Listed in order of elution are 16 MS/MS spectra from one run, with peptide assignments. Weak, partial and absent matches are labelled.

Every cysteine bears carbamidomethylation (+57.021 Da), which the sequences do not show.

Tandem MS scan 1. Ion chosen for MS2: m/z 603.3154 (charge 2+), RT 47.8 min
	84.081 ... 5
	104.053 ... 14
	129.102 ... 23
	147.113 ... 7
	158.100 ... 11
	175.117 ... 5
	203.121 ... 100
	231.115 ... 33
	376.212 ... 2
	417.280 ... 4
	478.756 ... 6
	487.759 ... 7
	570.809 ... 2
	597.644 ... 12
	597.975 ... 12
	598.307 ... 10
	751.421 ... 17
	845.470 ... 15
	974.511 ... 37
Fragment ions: 147.113 [y1 +K]; 417.280 [y4 +KAA]; 845.470 [y8]; 974.511 [y9 +E]; 487.759 [y9++]; 231.115 [b2 +MV]; 129.102 [y1-H2O]; 478.756 [y9-H2O++]; 203.121 [a2]; 84.081 [immonium K-NH3]; 104.053 [immonium M]
Likeliest peptide: MVEGEEIKAAK with an M+1 precursor, probability 0.85

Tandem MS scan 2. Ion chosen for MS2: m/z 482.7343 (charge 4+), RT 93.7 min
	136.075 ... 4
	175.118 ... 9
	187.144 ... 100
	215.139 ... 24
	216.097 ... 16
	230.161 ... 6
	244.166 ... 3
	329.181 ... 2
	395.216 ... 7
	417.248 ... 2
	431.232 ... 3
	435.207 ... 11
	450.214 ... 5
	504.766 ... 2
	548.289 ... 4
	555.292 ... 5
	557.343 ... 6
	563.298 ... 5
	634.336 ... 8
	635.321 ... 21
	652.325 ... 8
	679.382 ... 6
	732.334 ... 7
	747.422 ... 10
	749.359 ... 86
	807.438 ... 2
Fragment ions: 175.118 [y1 +R]; 230.161 [y3++ +KR]; 431.232 [y7++]; 504.766 [y8++ +F]; 555.292 [y9++ +T]; 652.325 [y11-NH3++]
Likeliest peptide: VCEAFPNTFEASDKRR with an M+1 precursor, probability 0.90

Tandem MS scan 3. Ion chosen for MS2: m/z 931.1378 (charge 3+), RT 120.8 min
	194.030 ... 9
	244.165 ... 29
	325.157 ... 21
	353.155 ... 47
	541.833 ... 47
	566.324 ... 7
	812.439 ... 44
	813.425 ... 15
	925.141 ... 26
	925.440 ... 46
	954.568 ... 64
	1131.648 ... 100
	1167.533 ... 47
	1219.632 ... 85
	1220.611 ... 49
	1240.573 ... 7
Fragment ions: 954.568 [y8]; 541.833 [y9++ +K]; 812.439 [y14++]; 1219.632 [y21++]; 353.155 [b4]; 1167.533 [b11]; 925.141 [precursor-NH3+++]
Likeliest peptide: AGSHPDNFVLEPEEADKPIKVDQVR with an M+1 precursor, probability 0.60

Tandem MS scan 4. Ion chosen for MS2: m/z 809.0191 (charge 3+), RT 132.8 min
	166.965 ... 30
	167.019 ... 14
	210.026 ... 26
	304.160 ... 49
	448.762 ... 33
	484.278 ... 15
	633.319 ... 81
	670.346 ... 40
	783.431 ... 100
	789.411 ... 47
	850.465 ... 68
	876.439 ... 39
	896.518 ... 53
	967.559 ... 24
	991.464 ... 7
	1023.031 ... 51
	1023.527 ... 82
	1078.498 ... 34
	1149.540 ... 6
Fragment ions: no assignments
Likeliest peptide: unknown

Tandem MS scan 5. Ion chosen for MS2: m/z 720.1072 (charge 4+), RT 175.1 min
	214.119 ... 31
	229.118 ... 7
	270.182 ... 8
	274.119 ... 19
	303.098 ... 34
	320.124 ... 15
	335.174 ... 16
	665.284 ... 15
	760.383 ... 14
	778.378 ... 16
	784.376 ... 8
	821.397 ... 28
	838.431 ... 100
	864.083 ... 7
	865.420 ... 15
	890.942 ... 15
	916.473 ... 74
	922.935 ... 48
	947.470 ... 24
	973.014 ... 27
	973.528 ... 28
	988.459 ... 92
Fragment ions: 335.174 [y3 +GMK]; 665.284 [y7]; 778.378 [y8 +I]; 890.942 [y17++]; 947.470 [y18++ +I]; 784.376 [y22+++]; 270.182 [b3 +GLV]
Likeliest peptide: GLVEQGDWVILTKGDSYHTIGGTN(+0.98)GMK, probability 0.85

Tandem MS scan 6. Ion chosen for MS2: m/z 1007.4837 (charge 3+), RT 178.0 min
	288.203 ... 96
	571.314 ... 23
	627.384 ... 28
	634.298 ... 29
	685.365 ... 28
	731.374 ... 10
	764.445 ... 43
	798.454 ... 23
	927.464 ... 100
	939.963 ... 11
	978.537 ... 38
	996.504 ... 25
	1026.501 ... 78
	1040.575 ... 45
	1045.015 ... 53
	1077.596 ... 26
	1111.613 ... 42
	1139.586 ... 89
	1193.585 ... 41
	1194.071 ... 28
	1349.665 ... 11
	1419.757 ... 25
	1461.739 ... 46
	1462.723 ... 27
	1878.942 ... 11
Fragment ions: 288.203 [y2 +LR]; 627.384 [y5 +PLE]; 764.445 [y6 +H]; 978.537 [y8 +VD]; 1077.596 [y9 +V]; 1419.757 [y13]; 1193.585 [y21++]; 634.298 [b5]
Likeliest peptide: YGYIHPEDNPNNWGADVVVDHPLELR with an M+1 precursor, probability 0.85

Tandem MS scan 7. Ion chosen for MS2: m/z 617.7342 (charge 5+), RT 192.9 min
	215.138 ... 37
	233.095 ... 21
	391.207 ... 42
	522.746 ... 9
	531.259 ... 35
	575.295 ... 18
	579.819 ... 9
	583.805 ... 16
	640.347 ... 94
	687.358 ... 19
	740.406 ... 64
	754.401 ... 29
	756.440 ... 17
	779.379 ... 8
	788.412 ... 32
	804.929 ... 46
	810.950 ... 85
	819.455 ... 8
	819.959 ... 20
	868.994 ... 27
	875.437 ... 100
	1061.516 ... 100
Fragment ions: 687.358 [y5]; 788.412 [y6 +T]; 875.437 [y7 +S]; 1061.516 [y8 +W]; 531.259 [y8++]; 756.440 [b15++]; 868.994 [b17++ +PQ]; 522.746 [y8-NH3++]
Likeliest peptide: VGLVGLHIVHKTEGAPQWVWSTFEHVR with an M+2 precursor, probability 0.60

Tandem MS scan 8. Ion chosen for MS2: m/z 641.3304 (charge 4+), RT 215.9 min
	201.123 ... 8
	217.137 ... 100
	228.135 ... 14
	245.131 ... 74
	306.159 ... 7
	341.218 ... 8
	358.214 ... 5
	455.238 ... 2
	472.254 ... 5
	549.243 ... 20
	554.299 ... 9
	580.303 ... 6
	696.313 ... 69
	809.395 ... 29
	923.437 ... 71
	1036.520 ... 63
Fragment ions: no assignments
Likeliest peptide: unknown

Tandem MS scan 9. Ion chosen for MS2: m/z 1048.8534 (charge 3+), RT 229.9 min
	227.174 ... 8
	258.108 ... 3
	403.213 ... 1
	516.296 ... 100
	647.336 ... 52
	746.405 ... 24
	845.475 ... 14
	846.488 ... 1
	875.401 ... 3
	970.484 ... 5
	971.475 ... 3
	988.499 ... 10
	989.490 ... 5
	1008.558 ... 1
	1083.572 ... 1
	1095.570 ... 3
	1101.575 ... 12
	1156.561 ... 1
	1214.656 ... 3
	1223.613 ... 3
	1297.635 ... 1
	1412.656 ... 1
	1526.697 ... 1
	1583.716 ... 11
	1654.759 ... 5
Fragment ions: 516.296 [y4]; 1156.561 [y21++]; 227.174 [b2 +LI]; 988.499 [b10]; 1101.575 [b11 +L]; 1214.656 [b12 +L]; 970.484 [b10-H2O]; 971.475 [b10-NH3]; 1083.572 [b11-H2O]; 258.108 [internal-QE]
Likeliest peptide: LILSDSNSSALLQEAGNDDSSYVVM(+15.99)PMRL with an M+3 precursor, probability 0.55

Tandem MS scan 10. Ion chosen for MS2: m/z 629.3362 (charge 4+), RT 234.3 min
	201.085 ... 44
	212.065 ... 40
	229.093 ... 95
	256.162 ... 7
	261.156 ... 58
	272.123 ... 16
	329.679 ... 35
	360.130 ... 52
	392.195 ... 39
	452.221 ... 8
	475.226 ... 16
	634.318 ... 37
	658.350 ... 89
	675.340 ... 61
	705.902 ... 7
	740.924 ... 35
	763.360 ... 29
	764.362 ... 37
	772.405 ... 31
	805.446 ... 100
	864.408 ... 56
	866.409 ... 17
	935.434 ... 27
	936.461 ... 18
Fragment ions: 475.226 [y4]; 675.340 [y6 +SL]; 452.221 [y8++ +PM]; 740.924 [b13++]; 805.446 [b14++ +E]
Likeliest peptide: VRELADTLRELLAEPMSLDGQR with an M+2 precursor, probability 0.60

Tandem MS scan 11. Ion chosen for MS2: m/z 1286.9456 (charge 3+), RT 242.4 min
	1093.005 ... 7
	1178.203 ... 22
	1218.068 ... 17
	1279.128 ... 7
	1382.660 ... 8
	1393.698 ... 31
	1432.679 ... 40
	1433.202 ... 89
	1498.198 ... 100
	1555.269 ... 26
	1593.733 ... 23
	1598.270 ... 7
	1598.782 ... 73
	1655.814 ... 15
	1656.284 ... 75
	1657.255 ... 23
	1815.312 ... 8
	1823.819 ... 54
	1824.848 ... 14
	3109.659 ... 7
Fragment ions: 1382.660 [y11]; 1093.005 [y18++]; 1218.068 [y20++ +LH]; 1432.679 [y24++]; 1498.198 [y25++ +M]; 1598.270 [y27++ +SL]; 1655.814 [y28++ +D]; 1598.782 [y27++ iso1]
Likeliest peptide: VLDGYDSLMTTNLLHGFLWQNGEAMNYDRNLEK with an M+1 precursor, probability 0.50; alternatively VLDGYDSLMTTN(+0.98)LLHGFLWQNGEAMNYDRNLEK, probability 0.05
Either deamidation, or the instrument picked a heavier isotope.

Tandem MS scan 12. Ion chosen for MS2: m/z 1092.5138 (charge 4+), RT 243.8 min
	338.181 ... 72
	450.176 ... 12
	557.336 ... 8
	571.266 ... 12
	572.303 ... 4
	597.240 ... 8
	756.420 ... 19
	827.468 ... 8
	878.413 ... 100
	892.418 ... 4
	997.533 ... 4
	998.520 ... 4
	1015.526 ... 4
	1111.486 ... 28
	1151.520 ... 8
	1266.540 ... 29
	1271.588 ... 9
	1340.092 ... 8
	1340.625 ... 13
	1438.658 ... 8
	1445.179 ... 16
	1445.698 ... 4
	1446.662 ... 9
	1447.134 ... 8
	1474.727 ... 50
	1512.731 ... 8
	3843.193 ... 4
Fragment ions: 450.176 [y3 +CDR]; 597.240 [y4 +F]; 878.413 [y7 +PAL]; 1151.520 [y9 +CL]; 1266.540 [y10 +D]; 571.266 [b6]
Likeliest peptide: VVADADPTVVAEADASWTRQPGIACTVM(+15.99)TADCLPALFCDR with an M+1 precursor, probability 0.60

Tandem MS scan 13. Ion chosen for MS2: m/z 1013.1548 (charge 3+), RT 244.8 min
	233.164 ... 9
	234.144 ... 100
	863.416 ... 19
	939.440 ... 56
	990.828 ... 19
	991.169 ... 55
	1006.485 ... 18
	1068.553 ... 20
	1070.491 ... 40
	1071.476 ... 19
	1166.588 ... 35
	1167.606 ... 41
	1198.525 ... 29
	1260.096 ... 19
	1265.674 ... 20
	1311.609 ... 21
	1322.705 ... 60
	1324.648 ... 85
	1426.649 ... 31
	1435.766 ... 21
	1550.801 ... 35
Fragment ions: 234.144 [y2 +SK]; 939.440 [y8]; 1070.491 [y9 +M]; 1198.525 [y10 +Q]; 1311.609 [y11 +L]; 1426.649 [y12 +D]; 1006.485 [precursor-H2O+++]
Likeliest peptide: GVVDFWEKEVEKYDLQMAQYDVESK with an M+2 precursor, probability 0.90

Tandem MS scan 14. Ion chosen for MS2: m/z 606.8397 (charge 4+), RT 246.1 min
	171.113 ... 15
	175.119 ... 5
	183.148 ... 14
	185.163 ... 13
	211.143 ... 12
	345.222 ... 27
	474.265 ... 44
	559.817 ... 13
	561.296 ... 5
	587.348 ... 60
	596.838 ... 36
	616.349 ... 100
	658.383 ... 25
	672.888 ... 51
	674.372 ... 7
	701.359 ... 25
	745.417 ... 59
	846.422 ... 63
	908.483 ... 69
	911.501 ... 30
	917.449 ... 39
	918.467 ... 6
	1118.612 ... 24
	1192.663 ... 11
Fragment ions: 561.296 [y5]; 674.372 [y6 +I]; 846.422 [y8 +GD]; 917.449 [y9 +A]; 171.113 [b2 +AV]; 911.501 [b9]; 1118.612 [y22-H2O++]; 1192.663 [b12-H2O]; 596.838 [b12-H2O++]
Likeliest peptide: AVIDGLRADVVTLALAGDIDEVAK, probability 0.90

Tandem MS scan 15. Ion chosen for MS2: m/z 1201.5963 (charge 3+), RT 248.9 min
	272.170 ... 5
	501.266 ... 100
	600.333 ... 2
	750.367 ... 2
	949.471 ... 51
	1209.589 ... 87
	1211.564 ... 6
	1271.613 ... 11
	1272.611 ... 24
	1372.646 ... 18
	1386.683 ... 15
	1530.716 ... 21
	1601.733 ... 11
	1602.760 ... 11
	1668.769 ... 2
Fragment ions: 949.471 [y10]; 1209.589 [y12 +PY]; 1372.646 [y13 +Y]; 1530.716 [y15 +GT]
Likeliest peptide: ILPQM(+15.99)VEADSGMIINIGSIAGTYPYPGGNVYGASK with an M+3 precursor, probability 0.25; alternatively ILPQMVEADSGM(+15.99)IINIGSIAGTYPYPGGNVYGASK with an M+3 precursor, probability 0.25; alternatively ILPQM(+15.99)VEADSGMIIN(+0.98)IGSIAGTYPYPGGNVYGASK with an M+2 precursor, probability 0.05

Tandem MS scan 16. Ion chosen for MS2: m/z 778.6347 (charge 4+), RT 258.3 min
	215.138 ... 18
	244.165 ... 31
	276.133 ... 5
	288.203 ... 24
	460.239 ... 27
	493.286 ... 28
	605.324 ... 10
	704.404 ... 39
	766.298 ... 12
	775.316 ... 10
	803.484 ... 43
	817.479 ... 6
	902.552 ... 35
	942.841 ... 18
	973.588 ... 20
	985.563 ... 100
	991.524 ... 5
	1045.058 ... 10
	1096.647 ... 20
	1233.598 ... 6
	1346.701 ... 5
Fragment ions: 803.484 [y7]; 902.552 [y8 +V]; 973.588 [y9 +A]; 775.316 [b14++]; 766.298 [b14-H2O++]
Likeliest peptide: NAGDDSEQTRCDLSLAFQQAVVETLTIK with an M+2 precursor, probability 0.55

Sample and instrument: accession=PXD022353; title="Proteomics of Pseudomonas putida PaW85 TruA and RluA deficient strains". Taxon: Pseudomonas putida KT2440. Digestion was done with trypsin. For these measurements the instrument was LTQ Orbitrap XL.